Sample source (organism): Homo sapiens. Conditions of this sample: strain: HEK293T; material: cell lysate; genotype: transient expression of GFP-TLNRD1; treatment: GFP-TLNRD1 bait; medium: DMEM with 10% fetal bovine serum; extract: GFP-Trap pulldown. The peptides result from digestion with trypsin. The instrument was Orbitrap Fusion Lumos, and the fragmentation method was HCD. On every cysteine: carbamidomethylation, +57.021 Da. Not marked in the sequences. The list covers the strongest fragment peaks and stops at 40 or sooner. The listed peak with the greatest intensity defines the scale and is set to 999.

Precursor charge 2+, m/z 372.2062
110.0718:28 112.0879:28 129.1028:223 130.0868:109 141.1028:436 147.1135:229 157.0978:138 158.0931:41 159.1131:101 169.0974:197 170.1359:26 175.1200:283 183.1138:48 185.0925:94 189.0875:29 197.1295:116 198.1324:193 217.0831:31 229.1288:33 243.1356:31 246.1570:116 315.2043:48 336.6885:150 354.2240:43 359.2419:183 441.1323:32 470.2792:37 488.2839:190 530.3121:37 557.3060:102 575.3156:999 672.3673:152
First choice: APSELAR
Probability: 0.99
PTMs: none; Elemental formula: C31H54N10O11; Calculated mass: 742.3974 Da; Error: +0.7 ppm; Cleavage: one end was not made by the enzyme; Residues the ladder does not order: none
Annotated peaks:
175.1200: y1
246.1570: y2
359.2419: y3
488.2839: y4
575.3156: y5
672.3673: y6
336.6885: y6^2
169.0974: b2
158.0931: y1-17
229.1288: y2-17
557.3060: y5-18
141.1028: a2
157.0978: PS-28 internal
185.0925: PS internal
189.0875: SE-28 internal
217.0831: SE internal
243.1356: EL internal
112.0879: imm R-17